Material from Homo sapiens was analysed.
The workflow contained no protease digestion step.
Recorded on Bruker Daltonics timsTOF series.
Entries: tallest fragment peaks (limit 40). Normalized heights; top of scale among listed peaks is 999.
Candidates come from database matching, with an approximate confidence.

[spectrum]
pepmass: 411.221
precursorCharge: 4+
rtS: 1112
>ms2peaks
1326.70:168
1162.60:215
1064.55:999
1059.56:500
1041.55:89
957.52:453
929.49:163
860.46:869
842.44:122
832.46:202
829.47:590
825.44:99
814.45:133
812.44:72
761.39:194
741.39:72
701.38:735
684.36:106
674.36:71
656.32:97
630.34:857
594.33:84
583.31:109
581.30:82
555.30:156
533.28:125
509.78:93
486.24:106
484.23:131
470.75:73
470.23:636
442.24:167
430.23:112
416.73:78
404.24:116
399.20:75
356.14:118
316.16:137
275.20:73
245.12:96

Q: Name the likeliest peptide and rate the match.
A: PFAPGITEKAPEEKK
Probability correct: 99%

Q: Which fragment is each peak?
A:
mz,ion
275.20,y2
404.24,y3
533.28,y4
630.34,y5
701.38,y6
829.47,y7
1059.56,y9
1326.70,y12
245.12,b2
316.16,b3
470.23,b5
583.31,b6
684.36,b7
555.30,b11++
812.44,y7-NH3
470.75,y8-H2O++
1041.55,y9-H2O
442.24,a5
356.14,int. PEE
430.23,int. TEKA
484.23,int. PEEK